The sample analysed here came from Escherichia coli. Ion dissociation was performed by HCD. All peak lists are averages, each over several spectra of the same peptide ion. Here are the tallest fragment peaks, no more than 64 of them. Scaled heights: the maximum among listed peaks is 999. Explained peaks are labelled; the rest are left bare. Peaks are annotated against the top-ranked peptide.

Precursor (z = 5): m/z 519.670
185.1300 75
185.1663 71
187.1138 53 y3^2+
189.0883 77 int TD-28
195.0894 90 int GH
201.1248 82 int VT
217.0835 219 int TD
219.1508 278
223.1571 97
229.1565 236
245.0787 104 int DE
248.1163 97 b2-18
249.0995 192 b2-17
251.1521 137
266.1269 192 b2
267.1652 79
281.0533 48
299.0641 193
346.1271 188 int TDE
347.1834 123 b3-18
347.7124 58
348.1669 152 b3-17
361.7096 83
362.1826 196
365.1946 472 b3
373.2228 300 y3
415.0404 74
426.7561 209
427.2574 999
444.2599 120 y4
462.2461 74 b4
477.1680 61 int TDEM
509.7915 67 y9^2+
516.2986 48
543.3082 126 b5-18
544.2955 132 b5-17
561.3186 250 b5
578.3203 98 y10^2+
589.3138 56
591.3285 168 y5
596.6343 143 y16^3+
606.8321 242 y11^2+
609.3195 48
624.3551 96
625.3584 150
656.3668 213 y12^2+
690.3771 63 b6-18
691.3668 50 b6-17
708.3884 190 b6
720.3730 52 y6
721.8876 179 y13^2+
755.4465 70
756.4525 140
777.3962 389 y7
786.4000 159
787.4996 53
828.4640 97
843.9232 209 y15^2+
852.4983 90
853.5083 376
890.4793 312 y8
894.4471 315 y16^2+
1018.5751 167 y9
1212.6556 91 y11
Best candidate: QHVPVFVTDEMVGHKLGEFAPTR 99%
Mods: none | Calculated mass: 2593.3111 Da | Explained intensity: 59% | Bond coverage: 18 of 22 | Order taken from the database: Q1-H2, D9-E10, P21-R23